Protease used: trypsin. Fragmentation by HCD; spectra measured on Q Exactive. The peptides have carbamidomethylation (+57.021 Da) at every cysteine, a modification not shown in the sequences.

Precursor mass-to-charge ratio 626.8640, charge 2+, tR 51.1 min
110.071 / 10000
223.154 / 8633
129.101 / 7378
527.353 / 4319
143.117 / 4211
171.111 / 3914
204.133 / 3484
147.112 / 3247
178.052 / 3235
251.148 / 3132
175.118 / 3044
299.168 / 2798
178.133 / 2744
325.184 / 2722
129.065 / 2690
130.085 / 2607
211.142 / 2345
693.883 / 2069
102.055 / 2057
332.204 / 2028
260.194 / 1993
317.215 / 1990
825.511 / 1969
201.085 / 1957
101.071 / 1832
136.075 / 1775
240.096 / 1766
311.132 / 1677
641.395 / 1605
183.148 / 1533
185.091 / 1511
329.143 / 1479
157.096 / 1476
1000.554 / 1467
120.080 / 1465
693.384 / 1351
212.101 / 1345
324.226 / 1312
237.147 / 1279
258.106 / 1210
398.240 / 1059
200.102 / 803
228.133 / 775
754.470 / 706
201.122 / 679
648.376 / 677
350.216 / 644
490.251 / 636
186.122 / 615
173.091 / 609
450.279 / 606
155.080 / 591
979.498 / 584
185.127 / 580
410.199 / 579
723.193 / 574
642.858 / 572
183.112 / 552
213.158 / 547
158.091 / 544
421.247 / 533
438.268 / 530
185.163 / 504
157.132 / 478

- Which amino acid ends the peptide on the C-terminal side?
  Lysine (K)

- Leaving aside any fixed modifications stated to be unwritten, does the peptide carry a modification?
  Nope.

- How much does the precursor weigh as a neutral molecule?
  1251.713 Da, which is the difference m/z − 1.00728 multiplied by 2.

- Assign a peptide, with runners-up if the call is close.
  VAEQALNPLIGK, near certain, 99%

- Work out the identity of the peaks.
  147.112 y1; 204.133 y2; 317.215 y3; 527.353 y5; 641.395 y6; 754.470 y7; 825.511 y8; 171.111 b2; 129.101 y1-H2O; 130.085 y1-NH3; 186.122 y2-H2O; 410.199 b4-H2O; 143.117 a2; 299.168 ALN internal; 311.132 AEQ-H2O internal; 324.226 PLI internal; 325.184 LNP internal; 329.143 AEQ internal; 438.268 LNPL internal; 101.071 Q immonium; 102.055 E immonium

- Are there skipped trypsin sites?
  No.